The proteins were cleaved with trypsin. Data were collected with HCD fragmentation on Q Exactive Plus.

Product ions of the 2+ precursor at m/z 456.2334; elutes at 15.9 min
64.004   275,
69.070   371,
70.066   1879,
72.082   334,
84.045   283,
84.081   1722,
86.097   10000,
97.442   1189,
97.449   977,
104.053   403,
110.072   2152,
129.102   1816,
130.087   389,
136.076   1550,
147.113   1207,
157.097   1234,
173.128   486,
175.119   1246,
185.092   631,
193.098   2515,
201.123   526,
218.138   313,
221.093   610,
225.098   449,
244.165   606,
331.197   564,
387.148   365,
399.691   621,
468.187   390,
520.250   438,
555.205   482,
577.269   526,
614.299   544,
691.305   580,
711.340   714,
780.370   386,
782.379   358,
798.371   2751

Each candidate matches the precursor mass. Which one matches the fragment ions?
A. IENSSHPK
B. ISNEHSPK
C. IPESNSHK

B, ISNEHSPK. For the b and y ions, the match counts are 4 for A, 7 for B and 3 for C.

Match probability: 0.98
Peaks accounted for:
147.113: y1
244.165: y2
331.197: y3
711.340: y6
798.371: y7
399.691: y7^2+
201.123: b2
129.102: y1-H2O
130.087: y1-NH3
780.370: y7-H2O
173.128: a2
157.097: SP-CO internal
185.092: SP internal
225.098: HS internal
468.187: SNEH internal
70.066: imm. P
84.045: imm. E-H2O
84.081: imm. K-NH3
86.097: imm. L/I
110.072: imm. H